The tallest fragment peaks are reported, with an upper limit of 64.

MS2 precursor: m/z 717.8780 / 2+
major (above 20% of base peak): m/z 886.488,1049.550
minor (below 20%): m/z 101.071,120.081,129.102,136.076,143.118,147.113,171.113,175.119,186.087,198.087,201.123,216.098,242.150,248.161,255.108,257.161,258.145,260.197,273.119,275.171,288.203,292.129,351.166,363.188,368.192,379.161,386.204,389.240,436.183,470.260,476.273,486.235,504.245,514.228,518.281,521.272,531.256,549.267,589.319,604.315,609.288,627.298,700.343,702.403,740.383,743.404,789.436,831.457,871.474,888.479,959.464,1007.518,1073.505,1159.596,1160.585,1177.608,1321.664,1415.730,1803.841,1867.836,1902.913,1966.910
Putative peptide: LGSQYPSIAEEIK (confidence 50%); alternatively IGSQYPSIAEEIK (confidence 50%)
Observed mass: 1433.741 Da
Ion assignments (best match): 101.071 Imm-Q, 129.102 y1-H2O, 136.076 Imm-Y, 143.118 a2, 147.113 y1, 171.113 b2, 198.087 int SQ-H2O, 201.123 int SI, 216.098 int SQ, 255.108 int GSQ-H2O, 258.145 b3, 260.197 y2, 273.119 int GSQ, 292.129 int QY, 368.192 b4-H2O, 379.161 int SQY, 386.204 b4, 389.240 y3, 436.183 int GSQY, 518.281 y4, 521.272 a5, 531.256 b5-H2O, 549.267 b5, 589.319 y5, 627.298 int PSIAEE, 702.403 y6, 789.436 y7, 886.488 y8, 1049.550 y9, 1159.596 y10-H2O, 1160.585 y10-NH3, 1177.608 y10, 1321.664 y12

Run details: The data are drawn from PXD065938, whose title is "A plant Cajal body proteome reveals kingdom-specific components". Species sampled: Nicotiana benthamiana. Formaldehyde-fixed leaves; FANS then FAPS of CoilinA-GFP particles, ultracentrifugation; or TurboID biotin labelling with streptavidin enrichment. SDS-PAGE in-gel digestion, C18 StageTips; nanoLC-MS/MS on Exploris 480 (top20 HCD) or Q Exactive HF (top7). Conditions of this sample: material: leaf nuclear fractions and isolated Cajal bodies; extract: fluorescence-activated sorted nuclei and particles, crosslink reversed; method: label-free, Orbitrap Exploris 480, top20 HCD; pooled peak list. The peptides come from proteins digested with trypsin. Fragment peaks have been charge-reduced to 1+ wherever their charge could be determined.